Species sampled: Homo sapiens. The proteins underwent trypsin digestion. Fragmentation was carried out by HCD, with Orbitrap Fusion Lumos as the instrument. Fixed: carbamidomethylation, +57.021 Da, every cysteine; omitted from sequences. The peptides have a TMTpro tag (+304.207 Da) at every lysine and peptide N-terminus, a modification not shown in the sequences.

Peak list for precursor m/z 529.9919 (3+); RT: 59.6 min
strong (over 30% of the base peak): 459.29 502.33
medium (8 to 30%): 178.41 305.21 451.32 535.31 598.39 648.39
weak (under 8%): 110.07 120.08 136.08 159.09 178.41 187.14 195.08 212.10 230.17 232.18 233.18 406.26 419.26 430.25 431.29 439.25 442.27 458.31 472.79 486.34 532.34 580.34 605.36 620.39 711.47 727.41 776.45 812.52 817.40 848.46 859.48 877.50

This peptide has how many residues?
Length: 8 residues.

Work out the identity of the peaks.
y1 +K 451.32
y2 +F 598.39
y3 +L 711.47
y4 +T 812.52
b1 +T 406.26
b2 +E 535.31
b3 +I 648.39
b4 +Q 776.45
b5 +T 877.50
b5-18 859.48
a3 620.39
imm. F 120.08
cleaved tag 305.21

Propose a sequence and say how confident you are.
TEIQTLFK (prob. 0.99)

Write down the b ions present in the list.
b1, b2, b3, b4 and b5.

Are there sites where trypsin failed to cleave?
Missed cleavages: none.

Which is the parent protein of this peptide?
ADP-ribosylation factor GTPase-activating protein 2 (ARFGAP2, Q8N6H7), residues 8 to 15.